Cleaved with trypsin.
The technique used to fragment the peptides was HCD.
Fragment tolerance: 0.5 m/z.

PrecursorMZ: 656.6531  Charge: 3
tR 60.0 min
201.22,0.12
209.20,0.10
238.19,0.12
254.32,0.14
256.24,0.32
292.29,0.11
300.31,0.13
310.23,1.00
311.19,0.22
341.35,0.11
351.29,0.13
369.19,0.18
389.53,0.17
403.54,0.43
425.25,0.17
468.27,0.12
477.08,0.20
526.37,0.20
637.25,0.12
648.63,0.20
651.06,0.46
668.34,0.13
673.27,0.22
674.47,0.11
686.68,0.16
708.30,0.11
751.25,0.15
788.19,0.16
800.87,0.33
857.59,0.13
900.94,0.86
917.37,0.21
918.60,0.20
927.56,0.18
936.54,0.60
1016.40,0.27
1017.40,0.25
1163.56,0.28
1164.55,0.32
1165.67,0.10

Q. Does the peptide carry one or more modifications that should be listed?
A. Modifications to report: none.

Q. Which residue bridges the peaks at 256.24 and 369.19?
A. The step is 112.95; leucine or isoleucine (L/I) has residue mass 113.08 and matches it.

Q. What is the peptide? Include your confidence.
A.
1. PASLVEAHFVEDFTDYK (confidence 0.99)

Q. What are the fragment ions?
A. y2 310.23; y3 425.25; y5 673.27; y7 917.37; y8 1016.40; y9 1163.56; y11(2+) 686.68; y12(2+) 751.25; y13(2+) 800.87; b3 256.24; b4 369.19; b5 468.27; b7 668.34; b8(2+) 403.54; b9(2+) 477.08; b12(2+) 648.63; b3-H2O 238.19; b4-H2O 351.29; b10(2+) or y4 526.37; y5 iso1 674.47